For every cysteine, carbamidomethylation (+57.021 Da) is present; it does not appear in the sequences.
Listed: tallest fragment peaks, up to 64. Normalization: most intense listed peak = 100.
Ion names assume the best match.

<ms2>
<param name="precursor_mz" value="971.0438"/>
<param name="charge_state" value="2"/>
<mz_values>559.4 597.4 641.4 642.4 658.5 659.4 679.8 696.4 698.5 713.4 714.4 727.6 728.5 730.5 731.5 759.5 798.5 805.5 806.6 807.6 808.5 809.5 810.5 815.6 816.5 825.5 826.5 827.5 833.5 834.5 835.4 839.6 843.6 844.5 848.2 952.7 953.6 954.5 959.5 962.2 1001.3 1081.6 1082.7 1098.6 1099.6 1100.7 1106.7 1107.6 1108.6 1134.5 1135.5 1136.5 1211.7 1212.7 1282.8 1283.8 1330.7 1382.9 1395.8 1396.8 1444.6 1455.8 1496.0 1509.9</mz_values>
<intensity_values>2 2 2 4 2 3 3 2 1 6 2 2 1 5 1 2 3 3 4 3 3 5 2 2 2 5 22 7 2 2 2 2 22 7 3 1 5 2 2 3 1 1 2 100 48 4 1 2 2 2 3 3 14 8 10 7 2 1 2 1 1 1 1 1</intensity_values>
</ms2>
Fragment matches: 559.4 is y5; 759.5 is y7 +SI; 1098.6 is y10 +PNQ; 1211.7 is y11 +I; 1282.8 is y12 +A; 1395.8 is y13 +L; 848.2 is y16^2 +GQN; 659.4 is b6; 730.5 is b7 +A; 843.6 is b8 +I; 641.4 is b6-H2O; 642.4 is b6-NH3; 713.4 is b7-NH3; 825.5 is b8-H2O; 826.5 is b8-NH3; 962.2 is precursor-H2O^2; 714.4 is b7-NH3 iso1; 731.5 is b7 iso1; 827.5 is b8-NH3 iso1; 844.5 is b8 iso1; 1099.6 is y10 iso1; 1212.7 is y11 iso1; 1283.8 is y12 iso1; 1396.8 is y13 iso1
Suggested sequence: FVGQNLAIPNQSIIDAIK - high, 99%
PTMs: none | Calculated mass: 1940.0731 Da | Precursor mass error: -0.0 ppm | Bond coverage: 7 of 17 | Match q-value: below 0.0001 | Residues whose order the peaks leave open: F1-V2, G3-N5, P9-Q11, S12-I13, I14-K18

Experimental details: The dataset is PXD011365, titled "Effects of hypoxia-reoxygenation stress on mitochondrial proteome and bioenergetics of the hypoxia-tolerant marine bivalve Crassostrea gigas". The origin of the sample is Magallana gigas. Conditions of this sample: material: gill mitochondria; extract: phosphoprotein-enriched mitochondrial proteins. Digestion was done with trypsin. MS2 resolution: low (0.5 m/z tolerance).